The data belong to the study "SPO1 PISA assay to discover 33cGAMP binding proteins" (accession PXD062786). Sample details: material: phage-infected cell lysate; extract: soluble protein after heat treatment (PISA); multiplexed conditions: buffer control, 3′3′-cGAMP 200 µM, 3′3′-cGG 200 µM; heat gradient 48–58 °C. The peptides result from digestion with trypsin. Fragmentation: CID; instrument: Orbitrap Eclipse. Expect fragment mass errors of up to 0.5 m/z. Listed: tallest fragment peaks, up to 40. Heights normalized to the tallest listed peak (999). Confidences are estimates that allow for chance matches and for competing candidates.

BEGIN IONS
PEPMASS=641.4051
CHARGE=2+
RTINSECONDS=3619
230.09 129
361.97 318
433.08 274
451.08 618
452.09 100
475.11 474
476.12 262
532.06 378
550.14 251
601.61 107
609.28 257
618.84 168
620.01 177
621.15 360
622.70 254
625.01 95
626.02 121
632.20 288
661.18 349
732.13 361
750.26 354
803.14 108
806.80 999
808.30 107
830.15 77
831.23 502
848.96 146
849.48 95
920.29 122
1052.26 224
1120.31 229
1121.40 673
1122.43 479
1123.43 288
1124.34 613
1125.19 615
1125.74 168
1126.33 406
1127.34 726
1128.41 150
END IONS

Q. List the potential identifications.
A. [TMTpro]-GAVEAVK[TMTpro]
Chance of being right: 99%
Close rivals: -

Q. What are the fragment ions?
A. 451.08 -> y1 | 550.14 -> y2 | 621.15 -> y3 | 750.26 -> y4 | 849.48 -> y5 | 920.29 -> y6 | 361.97 -> b1 | 433.08 -> b2 | 532.06 -> b3 | 661.18 -> b4 | 732.13 -> b5 | 831.23 -> b6 | 632.20 -> precursor-H2O^2 | 452.09 -> y1 M+1

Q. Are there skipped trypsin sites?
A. The peptide contains none.

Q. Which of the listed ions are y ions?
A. y1, y2, y3, y4, y5 and y6.

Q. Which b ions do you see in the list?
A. b1, b2, b3, b4, b5 and b6.